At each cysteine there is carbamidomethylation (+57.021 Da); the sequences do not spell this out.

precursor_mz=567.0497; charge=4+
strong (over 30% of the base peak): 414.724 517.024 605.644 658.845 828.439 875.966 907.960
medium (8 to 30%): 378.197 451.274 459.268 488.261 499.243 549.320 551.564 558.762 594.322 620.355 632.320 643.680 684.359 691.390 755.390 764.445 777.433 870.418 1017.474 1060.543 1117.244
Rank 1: TVHIPSGEKLSVFDAAM[Oxidation]RYK, probability 90%
Modifications: oxidation on M17
Chemical formula: C101H161N27O30S
Theoretical neutral mass: 2264.1623 Da
Error: +3.2 ppm
Share of listed intensity explained: 60%
Cleavages seen: 7 of 19
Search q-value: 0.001
Measured neutral mass: 2264.170 Da
Annotation:
- 378.197: y6++
- 451.274: b4
- 517.024: y18++++
- 549.320: y4-CH4SO
- 605.644: y16+++
- 620.355: y5-CH4SO
- 658.845: y11++
- 684.359: y5
- 691.390: y6-CH4SO
- 755.390: y6
- 870.418: y7
- 875.966: y16-CH4SO++
- 907.960: y16++
- 1017.474: y8

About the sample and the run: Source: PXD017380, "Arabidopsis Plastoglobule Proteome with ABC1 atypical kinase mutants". Material from Arabidopsis thaliana was analysed. The sample: strain: Col-0; time: 2.5 weeks growth; medium: soil, 16 hour photoperiod. The protease here was trypsin. Which instrument? Q Exactive.